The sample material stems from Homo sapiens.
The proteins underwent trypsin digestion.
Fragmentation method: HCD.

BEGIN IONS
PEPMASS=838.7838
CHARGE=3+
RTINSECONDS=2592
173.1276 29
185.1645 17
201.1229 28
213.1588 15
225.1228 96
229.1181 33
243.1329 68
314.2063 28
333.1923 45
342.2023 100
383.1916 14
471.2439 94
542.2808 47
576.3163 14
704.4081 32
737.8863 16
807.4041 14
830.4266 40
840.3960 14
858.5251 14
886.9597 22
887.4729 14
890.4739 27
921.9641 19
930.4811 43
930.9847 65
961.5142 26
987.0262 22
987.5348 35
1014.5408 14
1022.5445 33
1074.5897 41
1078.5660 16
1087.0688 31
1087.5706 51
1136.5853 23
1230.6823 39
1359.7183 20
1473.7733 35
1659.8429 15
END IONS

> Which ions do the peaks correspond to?
y2 +WK	333.1923
y4 +KD	576.3163
y5 +K	704.4081
y7 +AD	890.4739
y8 +A	961.5142
y9 +L	1074.5897
y11 +GV	1230.6823
y12 +E	1359.7183
y13 +N	1473.7733
y14 +W	1659.8429
y14++	830.4266
y15++ +L	886.9597
y16++ +S	930.4811
y17++ +I	987.0262
y18++ +A	1022.5445
y19++ +E	1087.0688
y20++ +V	1136.5853
b2 +(+42.01)-SL	243.1329
b3 +V	342.2023
b4 +E	471.2439
b5 +A	542.2808
y16-NH3++	921.9641
y19-NH3++	1078.5660
b2-H2O	225.1228
a3	314.2063
int(IS-CO)	173.1276
int(LV-CO)	185.1645
int(IS)	201.1229
int(LV)	213.1588
int(VE)	229.1181
y16++ 13C	930.9847
y17++ 13C	987.5348
y19++ 13C	1087.5706

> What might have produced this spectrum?
1. (+42.01)-SLVEAISLWNEGVLAADKKDWK (99%)

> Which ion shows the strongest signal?
The peak at m/z 342.2023 comes from b3, that is, the first 3 residues (SLV), charge 1+.

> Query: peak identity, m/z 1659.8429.
Ion: y14. m/z: 1659.8429. Corresponds to the last 14 residues (WNEGVLAADKKDWK), charge 1+.

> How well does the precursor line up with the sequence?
+5.2 ppm, based on a calculated m/z of 838.7795.